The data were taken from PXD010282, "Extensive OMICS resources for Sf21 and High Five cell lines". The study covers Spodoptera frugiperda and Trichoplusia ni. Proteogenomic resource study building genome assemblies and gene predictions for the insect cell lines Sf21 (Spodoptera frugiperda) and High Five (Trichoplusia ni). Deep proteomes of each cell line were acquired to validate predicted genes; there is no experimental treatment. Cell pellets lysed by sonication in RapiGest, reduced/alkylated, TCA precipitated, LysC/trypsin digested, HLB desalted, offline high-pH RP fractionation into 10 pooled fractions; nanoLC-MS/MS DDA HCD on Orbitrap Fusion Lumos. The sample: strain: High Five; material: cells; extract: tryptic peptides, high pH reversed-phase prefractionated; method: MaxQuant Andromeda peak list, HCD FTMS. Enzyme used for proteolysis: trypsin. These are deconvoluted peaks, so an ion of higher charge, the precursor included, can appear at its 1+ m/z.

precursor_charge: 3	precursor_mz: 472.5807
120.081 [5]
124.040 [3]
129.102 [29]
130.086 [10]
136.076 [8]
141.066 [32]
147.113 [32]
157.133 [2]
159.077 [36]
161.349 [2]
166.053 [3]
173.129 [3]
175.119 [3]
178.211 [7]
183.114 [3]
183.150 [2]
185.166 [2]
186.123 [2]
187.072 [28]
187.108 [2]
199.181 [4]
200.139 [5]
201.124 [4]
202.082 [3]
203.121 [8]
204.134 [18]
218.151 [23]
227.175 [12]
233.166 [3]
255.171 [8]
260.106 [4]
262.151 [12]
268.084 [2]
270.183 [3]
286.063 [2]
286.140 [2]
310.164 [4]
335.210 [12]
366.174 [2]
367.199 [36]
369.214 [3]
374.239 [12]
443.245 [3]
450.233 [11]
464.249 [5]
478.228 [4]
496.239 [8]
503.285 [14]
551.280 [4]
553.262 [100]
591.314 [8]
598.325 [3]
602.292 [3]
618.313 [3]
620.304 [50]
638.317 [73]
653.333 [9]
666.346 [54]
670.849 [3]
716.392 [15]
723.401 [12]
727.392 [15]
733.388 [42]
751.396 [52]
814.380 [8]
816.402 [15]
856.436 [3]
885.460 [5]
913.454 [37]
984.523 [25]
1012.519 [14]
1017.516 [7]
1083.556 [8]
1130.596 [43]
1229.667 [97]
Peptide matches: {"GEVIRGWDEGVAK": 0.99}
Modifications: none
Chemical formula: C62H98N18O20
Calculated mass: 1414.7205 Da
Bonds covered: 8 of 12
Stretches of unproven order: G1-E2, R5-W7, G10-V11
Annotation: 147.113 (y1 +K); 218.151 (y2 +A); 374.239 (y4 +GV); 503.285 (y5 +E); 618.313 (y6 +D); 1017.516 (y9 +RGW); 1130.596 (y10 +I); 1229.667 (y11 +V); 187.072 (b2 +GE); 286.140 (b3 +V); 913.454 (b8); 129.102 (y1-H2O); 130.086 (y1-NH3); 200.139 (y2-H2O); 201.124 (y2-NH3); 670.849 (y12-H2O++); 159.077 (a2); 885.460 (a8)